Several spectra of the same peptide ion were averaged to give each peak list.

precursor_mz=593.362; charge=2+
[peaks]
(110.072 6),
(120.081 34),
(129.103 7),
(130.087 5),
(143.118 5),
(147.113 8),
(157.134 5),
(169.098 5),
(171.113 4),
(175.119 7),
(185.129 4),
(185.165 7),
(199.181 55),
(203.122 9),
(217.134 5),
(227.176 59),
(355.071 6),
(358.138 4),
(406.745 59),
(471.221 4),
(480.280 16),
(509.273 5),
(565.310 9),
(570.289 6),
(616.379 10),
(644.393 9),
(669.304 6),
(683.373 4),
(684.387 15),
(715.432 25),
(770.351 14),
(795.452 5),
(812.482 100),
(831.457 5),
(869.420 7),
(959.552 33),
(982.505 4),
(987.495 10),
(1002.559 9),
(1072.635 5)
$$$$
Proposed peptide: ILFPAMRPLK
Conf.: 99%
PTMs: none | Theoretical neutral mass: 1184.7104 Da | Explained intensity: 71% | Cleavages seen: 6 of 9
Annotation: 147.113 = y(1); 644.393 = y(5); 715.432 = y(6); 812.482 = y(7); 406.745 = y(7)(2+); 959.552 = y(8); 480.280 = y(8)(2+); 1072.635 = y(9); 227.176 = b(2); 129.103 = y(1)-H2O; 130.087 = y(1)-NH3; 795.452 = y(7)-NH3; 199.181 = a(2); 169.098 = internal PA; 120.081 = imm. F

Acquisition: Sample: Escherichia coli. The fragments were produced by HCD.